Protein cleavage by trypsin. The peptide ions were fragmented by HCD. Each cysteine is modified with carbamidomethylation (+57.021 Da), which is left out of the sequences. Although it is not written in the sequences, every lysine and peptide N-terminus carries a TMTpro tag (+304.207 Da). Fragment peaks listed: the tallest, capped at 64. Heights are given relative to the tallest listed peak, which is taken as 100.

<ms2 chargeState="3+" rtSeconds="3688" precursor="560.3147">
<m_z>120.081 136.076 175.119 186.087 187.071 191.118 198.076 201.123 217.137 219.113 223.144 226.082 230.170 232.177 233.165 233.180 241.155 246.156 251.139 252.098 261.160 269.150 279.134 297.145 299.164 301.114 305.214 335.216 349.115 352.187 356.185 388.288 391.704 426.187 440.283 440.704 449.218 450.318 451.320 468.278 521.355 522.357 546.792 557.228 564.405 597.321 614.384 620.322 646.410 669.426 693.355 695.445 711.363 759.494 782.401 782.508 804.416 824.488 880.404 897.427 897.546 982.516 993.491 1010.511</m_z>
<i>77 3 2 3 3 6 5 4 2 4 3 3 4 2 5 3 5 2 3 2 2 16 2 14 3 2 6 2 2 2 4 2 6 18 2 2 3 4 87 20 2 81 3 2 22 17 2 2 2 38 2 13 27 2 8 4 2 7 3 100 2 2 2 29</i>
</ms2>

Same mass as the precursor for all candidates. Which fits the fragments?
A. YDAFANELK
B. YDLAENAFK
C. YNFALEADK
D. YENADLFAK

The answer is D. How many b and y ions match? 3 for A, 5 for B, 2 for C and 11 for D.

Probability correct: 0.99
Assigned peaks: 120.081 immonium F, 136.076 immonium Y, 186.087 int NA, 187.071 int AD, 191.118 int FA-28, 219.113 int FA, 233.165 int LF-28, 261.160 int LF, 301.114 int NAD, 305.214 cleaved tag, 335.216 y3^2+, 440.283 a1, 451.320 y1, 468.278 b1, 522.357 y2, 597.321 b2, 669.426 y3, 693.355 b3-18, 711.363 b3, 782.401 b4, 782.508 y4, 880.404 b5-17, 897.427 b5, 982.516 a6, 993.491 b6-17, 1010.511 b6